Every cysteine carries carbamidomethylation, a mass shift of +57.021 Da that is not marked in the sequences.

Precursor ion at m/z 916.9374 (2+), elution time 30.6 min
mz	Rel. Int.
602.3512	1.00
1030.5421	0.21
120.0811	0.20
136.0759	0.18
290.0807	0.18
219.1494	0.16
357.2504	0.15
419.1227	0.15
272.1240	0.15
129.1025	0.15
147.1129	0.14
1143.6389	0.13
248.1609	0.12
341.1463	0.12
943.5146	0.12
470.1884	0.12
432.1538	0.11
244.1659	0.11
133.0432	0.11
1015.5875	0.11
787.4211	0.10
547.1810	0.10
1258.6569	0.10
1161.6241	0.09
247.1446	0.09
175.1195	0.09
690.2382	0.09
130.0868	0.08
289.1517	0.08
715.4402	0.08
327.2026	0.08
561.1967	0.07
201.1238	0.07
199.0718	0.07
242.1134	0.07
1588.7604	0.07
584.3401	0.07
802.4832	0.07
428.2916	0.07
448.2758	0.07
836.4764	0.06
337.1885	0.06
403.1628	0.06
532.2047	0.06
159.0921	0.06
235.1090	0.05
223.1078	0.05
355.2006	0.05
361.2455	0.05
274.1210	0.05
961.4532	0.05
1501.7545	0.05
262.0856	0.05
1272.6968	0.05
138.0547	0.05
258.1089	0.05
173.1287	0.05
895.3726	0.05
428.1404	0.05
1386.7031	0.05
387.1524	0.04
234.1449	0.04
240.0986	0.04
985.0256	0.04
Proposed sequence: (+43.01)-DICEEQVNSLPGSITK
Certainty: very likely, 85%
PTMs: carbamylation on the N-terminus; Share of listed intensity explained: 48%; Backbone bonds with an ion: 11 of 15; From protein: Complement C3 (C3, P01024); Location: 1156-1171; Taxon: Homo sapiens; Precursor neutral mass: 1831.860 Da; Order not shown by the fragments: D1-I2, V7-S9, P11-G12
Ion assignments:
- 147.1129: y1
- 248.1609: y2
- 361.2455: y3
- 448.2758: y4
- 602.3512: y6
- 715.4402: y7
- 1015.5875: y10
- 1143.6389: y11
- 1272.6968: y12
- 272.1240: b2
- 432.1538: b3
- 561.1967: b4
- 690.2382: b5
- 129.1025: y1-H2O
- 130.0868: y1-NH3
- 584.3401: y6-H2O
- 242.1134: internal PGS
- 355.2006: internal SLPG
- 387.1524: internal EEQ
- 403.1628: internal ICE
- 419.1227: internal CEE
- 532.2047: internal ICEE
- 547.1810: internal CEEQ
- 133.0432: imm C(cam)

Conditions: The sample originates from Homo sapiens. The protein sample was treated with trypsin for digestion. Acquisition: HCD on Q Exactive HF.